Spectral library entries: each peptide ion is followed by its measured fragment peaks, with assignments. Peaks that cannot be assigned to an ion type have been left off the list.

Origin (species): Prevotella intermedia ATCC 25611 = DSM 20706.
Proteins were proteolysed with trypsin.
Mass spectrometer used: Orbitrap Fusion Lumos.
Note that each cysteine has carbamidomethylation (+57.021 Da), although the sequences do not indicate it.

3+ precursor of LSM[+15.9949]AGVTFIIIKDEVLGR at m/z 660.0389
1404.8368, 21 = y12+ M+1 / 1403.8236, 20 = y12+ / 1302.7787, 37 = y11+ / 1155.7141, 28 = y10+ / 1042.6277, 93 = y9+ / 929.5442, 100 = y8+
889.4977, 46 = y16++ / 816.4672, 96 = y7+ / 815.9813, 84 = y15++ / 780.4635, 72 = y14++ / 751.9536, 18 = y13++ / 702.4177, 35 = y12++
688.3649, 67 = y6+ / 578.3582, 30 = y10++ / 573.3373, 31 = y5+ / 408.7329, 20 = y7++ / 228.1344, 48 = int. AGV / 201.1234, 54 = b2+
175.1189, 41 = y1+ / 173.1284, 41 = a2+ / 120.0806, 92 = immonium F
Match confidence: 99%